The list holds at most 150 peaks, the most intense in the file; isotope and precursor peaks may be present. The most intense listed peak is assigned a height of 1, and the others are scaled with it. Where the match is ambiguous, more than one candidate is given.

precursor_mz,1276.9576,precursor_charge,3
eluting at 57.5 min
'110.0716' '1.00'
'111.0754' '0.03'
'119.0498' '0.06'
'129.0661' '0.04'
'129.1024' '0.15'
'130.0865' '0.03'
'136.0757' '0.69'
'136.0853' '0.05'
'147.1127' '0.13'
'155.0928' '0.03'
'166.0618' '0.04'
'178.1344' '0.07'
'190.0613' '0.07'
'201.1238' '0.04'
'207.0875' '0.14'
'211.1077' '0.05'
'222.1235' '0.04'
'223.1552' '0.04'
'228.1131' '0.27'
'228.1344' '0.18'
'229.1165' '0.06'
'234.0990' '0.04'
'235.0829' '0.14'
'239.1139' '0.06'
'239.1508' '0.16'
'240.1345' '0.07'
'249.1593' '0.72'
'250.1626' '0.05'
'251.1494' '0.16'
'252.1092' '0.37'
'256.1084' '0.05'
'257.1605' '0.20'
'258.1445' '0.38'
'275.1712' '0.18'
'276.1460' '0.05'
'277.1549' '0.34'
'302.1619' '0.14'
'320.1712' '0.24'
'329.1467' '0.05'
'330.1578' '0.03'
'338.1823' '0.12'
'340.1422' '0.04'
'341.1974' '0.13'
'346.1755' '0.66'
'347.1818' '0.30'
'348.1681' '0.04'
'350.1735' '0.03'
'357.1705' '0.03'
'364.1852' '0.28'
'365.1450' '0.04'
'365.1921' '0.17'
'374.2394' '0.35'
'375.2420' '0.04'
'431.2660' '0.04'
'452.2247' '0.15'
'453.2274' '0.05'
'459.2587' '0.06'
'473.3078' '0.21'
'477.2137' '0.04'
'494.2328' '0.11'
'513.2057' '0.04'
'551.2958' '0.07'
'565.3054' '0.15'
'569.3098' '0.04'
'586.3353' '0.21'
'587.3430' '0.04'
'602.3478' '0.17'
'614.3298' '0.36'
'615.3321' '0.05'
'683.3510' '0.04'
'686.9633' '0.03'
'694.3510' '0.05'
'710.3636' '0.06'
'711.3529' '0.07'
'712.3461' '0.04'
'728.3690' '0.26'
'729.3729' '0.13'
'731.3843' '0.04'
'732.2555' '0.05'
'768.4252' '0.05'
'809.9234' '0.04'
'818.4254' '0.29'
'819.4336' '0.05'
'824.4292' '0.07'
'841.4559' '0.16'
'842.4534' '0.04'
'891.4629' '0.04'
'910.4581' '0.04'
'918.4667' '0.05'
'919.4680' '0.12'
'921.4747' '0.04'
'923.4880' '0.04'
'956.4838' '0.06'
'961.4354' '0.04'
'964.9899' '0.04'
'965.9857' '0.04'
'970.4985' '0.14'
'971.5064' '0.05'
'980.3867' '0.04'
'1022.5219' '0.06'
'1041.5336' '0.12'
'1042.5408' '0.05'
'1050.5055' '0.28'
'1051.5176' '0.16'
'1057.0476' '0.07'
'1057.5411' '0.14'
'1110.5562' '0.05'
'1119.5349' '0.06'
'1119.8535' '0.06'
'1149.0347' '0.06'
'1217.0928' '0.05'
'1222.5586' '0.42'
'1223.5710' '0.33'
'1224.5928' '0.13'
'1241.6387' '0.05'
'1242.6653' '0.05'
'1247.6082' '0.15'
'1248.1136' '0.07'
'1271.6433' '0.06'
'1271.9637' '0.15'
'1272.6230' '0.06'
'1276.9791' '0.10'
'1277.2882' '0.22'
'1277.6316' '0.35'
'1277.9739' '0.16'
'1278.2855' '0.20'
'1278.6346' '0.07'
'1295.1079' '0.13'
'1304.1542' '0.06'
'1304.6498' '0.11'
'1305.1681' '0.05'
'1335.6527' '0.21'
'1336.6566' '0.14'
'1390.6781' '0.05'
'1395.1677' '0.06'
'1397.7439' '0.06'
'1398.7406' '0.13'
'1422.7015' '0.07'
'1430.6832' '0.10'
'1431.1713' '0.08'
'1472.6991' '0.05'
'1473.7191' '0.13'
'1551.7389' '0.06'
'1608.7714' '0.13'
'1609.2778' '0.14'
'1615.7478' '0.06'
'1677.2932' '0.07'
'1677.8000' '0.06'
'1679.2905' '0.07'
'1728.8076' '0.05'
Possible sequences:
* YISIHNLEASLGVHTYELAMNHLGDMTSEEVVQK (confident)
Modified residues: none; Calculated monoisotopic mass: 3827.8499 Da; Mass error: +0.3 ppm; Explained intensity: 66%; Protein match: Cathepsin K (CTSK, P43235); Position in protein: 56-89
Labelled peaks: imm H 110.0716, imm H M+1 111.0754, y(1)-H2O 129.1024, y(1)-NH3 130.0865, imm Y 136.0757, y(1) 147.1127, int IS 201.1238, int EV-H2O 211.1077, int IH-CO 223.1552, int NL 228.1344, int EV 229.1165, int HT 239.1139, a(2) 249.1593, a(2) M+1 250.1626, int IH 251.1494, int HN 252.1092, y(2)-H2O 257.1605, y(2)-NH3 258.1445, y(2) 275.1712, b(2) 277.1549, int SIH-H2O 320.1712, int SIH 338.1823, b(3)-H2O 346.1755, b(3)-H2O M+1 347.1818, b(3) 364.1852, int IHN 365.1921, y(3) 374.2394, y(3) M+1 375.2420, int SIHN 452.2247, int SIHN M+1 453.2274, b(4)-H2O 459.2587, y(4) 473.3078, int HNLE 494.2328, a(5) 586.3353, a(5) M+1 587.3430, y(5) 602.3478, b(5) 614.3298, b(5) M+1 615.3321, b(6)-H2O 710.3636, b(6)-NH3 711.3529, b(6) 728.3690, b(6) M+1 729.3729, y(6) 731.3843, b(15)-NH3^2 809.9234, y(7) 818.4254, y(7) M+1 819.4336, b(7)-NH3 824.4292, b(7) 841.4559, b(7) M+1 842.4534, y(8) 919.4680, b(8) 970.4985, b(8) M+1 971.5064, b(9) 1041.5336, b(9) M+1 1042.5408, y(9) 1050.5055, y(9) M+1 1051.5176, b(10)-H2O 1110.5562, y(11) 1222.5586, y(11) M+1 1223.5710, b(11) 1241.6387, b(22)^2 1247.6082, b(22)^2 M+1 1248.1136, b(23)^2 1304.1542, b(23)^2 M+1 1304.6498, y(12) 1335.6527, y(12) M+1 1336.6566, b(13) 1397.7439, y(13) 1472.6991

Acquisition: In terms of species, the sample is from Homo sapiens. Cleavage enzyme: trypsin. Precursor fragmentation: HCD.